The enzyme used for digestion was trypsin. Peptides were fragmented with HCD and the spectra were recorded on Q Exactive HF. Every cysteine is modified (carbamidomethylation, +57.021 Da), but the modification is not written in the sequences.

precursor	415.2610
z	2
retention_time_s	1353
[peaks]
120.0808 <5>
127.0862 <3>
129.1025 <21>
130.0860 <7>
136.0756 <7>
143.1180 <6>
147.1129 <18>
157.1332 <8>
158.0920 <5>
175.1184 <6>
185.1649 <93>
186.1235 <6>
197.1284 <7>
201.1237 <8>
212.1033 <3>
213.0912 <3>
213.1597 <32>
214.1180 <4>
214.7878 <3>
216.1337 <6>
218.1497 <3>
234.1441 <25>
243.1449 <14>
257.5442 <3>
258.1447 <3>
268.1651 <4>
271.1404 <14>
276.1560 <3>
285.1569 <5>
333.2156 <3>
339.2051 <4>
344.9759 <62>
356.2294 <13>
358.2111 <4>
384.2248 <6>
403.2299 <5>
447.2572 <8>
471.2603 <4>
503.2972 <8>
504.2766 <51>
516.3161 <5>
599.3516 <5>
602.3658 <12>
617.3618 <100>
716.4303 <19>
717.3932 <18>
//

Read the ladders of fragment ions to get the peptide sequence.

The neutral mass of the precursor (m/z 415.2610, 2+) is 828.507 Da.

y ladder from the C-terminus, baseline water + proton = 19.018:
y1 147.1129: +128.0951 = K
y2 234.1441: +87.0312 = S
y3 333.2156: +99.0715 = V
y? 447.2572: +114.0416 = tentatively N, or G + G
y? 504.2766: +57.0194 = G
y? 617.3618: +113.0852 = L/I
y? 716.4303: +99.0685 = V
Mass difference, last y ion to MH+: 113.08 = L/I

Partial sequence: LVLG<114.0416>VSK. Mass does not tell L from I, so L stands for either.

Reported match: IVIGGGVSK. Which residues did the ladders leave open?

GG weighs 114.043, for the gap of 114.0416.
The peptide's calculated mass is 828.507 Da.

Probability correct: 0.99
Assignments:
129.10: y1-H2O
130.09: y1-NH3
147.11: y1
185.16: a2
213.16: b2
214.12: int(GGV)
216.13: y2-H2O
234.14: y2
271.14: int(GGGV)
285.16: int(IGGG)
333.22: y3
447.26: y5
504.28: y6
599.35: y7-H2O
617.36: y7
716.43: y8